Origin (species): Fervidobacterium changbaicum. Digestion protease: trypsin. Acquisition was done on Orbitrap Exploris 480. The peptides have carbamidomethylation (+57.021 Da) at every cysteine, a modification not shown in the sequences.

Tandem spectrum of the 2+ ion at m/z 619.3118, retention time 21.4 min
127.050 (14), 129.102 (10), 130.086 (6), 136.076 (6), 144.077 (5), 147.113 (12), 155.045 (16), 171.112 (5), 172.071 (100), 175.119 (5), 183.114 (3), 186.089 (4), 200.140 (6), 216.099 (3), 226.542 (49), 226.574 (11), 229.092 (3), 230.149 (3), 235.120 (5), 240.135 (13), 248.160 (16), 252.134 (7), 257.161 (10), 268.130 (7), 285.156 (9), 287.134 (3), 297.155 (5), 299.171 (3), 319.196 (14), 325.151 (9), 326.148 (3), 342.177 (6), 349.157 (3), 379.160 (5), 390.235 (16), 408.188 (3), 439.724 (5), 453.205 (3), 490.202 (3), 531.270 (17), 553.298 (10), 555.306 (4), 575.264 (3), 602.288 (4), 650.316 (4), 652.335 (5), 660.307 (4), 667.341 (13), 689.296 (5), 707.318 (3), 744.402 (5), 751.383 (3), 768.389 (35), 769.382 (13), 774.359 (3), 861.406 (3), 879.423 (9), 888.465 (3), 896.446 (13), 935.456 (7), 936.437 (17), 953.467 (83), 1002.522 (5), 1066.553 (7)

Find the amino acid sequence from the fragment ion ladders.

With a charge of 2+, the precursor at m/z 619.3118 amounts to 1236.609 Da as a neutral molecule.

y series, reading in from the C-terminus, initial value water plus a proton (19.018):
y1 147.113: +128.095 = K
y2 248.160: +101.047 = T
y3 319.196: +71.036 = A
y4 390.235: +71.039 = A
y5 553.298: +163.063 = Y
y6 667.341: +114.043 = N
y7 768.389: +101.048 = T
y8 896.446: +128.057 = Q
y9 953.467: +57.021 = G
y10 1066.553: +113.086 = L/I
Gap between the last y ion and the whole peptide (MH+): 171.06 = maybe G + N; order not shown

b ions in order from the N-terminus, measured from a proton (1.007):
b2 172.071: +171.064 = maybe G + N; order not shown
b3 285.156: +113.085 = L/I
b4 342.177: +57.021 = G

What the steps support is [171.064]LGQTNYAATK; they leave the rest open. Each L may be isoleucine.

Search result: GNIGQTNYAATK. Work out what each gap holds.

Gap 171.064 -> GN (171.064)
Its calculated mass is 1236.610 Da, and the precursor gives 1236.609.

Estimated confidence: confident, 99%
What each peak is:
129.102: y1-H2O
130.086: y1-NH3
136.076: imm(Y)
144.077: a2
147.113: y1
155.045: b2-NH3
171.112: int(IG)
172.071: b2
186.089: int(GQ)
216.099: int(TN)
230.149: y2-H2O
248.160: y2
257.161: a3
268.130: b3-NH3
285.156: b3
287.134: int(GQT)
299.171: int(IGQ)
319.196: y3
325.151: b4-NH3
342.177: b4
379.160: int(TNY)
390.235: y4
439.724: y8-H2O 2+
453.205: b5-NH3
553.298: y5
650.316: y6-NH3
667.341: y6
768.389: y7
879.423: y8-NH3
896.446: y8
935.456: y9-H2O
936.437: y9-NH3
953.467: y9
1066.553: y10